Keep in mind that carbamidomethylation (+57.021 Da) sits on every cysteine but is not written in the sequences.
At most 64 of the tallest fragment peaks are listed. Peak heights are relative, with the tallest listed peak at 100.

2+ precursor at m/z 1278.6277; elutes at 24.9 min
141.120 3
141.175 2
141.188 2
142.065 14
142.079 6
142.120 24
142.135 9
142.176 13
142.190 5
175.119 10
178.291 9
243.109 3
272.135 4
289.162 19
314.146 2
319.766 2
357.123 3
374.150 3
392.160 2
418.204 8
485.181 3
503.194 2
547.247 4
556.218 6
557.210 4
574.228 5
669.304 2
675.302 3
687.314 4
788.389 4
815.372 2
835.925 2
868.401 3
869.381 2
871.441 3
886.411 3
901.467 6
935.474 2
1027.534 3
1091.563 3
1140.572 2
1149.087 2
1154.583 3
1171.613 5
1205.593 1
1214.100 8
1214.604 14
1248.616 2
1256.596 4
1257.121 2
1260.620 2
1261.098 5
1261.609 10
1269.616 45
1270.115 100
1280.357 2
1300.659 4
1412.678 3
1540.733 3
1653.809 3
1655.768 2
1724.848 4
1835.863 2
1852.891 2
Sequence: EMNQALQALQEENRLLQEENR
Posterior probability: 0.99
Could also be: none found
Mods: none | Elemental formula: C104H174N34O39S | Theoretical neutral mass: 2555.2398 Da | Cleavages seen: 16 of 20 | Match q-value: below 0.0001 | Protein: Protein chibby homolog 2 (Cby2, Q32MG2) | Position in protein: 358-378 | Precursor neutral mass: 2555.241 Da
Fragment matches:
| m/z | ion |
|---|---|
| 175.119 | y1+ |
| 243.109 | internal NQ |
| 272.135 | y2-NH3+ |
| 289.162 | y2+ |
| 314.146 | internal NQA |
| 357.123 | b3-H2O+ |
| 374.150 | internal MNQ |
| 418.204 | y3+ |
| 485.181 | b4-H2O+ |
| 503.194 | b4+ |
| 547.247 | y4+ |
| 556.218 | b5-H2O+ |
| 574.228 | b5+ |
| 669.304 | b6-H2O+ |
| 675.302 | y5+ |
| 687.314 | b6+ |
| 788.389 | y6+ |
| 815.372 | b7+ |
| 835.925 | y13++ |
| 868.401 | b8-H2O+ |
| 869.381 | b8-NH3+ |
| 871.441 | y14++ |
| 886.411 | b8+ |
| 901.467 | y7+ |
| 935.474 | y15++ |
| 1027.534 | y17++ |
| 1091.563 | y18++ |
| 1154.583 | y9-NH3+ |
| 1171.613 | y9+ |
| 1205.593 | y20-NH3++ |
| 1214.100 | y20++ |
| 1214.604 | y20++ isotope |
| 1256.596 | b11+ |
| 1269.616 | p-H2O++ |
| 1270.115 | p-NH3++ |
| 1300.659 | y10+ |
| 1412.678 | y11-NH3+ |
| 1540.733 | y12-NH3+ |
| 1653.809 | y13-NH3+ |
| 1655.768 | b14+ |
| 1724.848 | y14-NH3+ |

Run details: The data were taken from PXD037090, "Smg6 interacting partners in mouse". Taxon: Mus musculus. Conditions of this sample: material: chromatoid body from testis; genotype: control (Smg6 floxed, Ngn3-Cre negative); extract: DDX4 immunoprecipitation (chromatoid body isolation). Proteins were digested with trypsin. Acquired on LTQ Orbitrap Elite with HCD.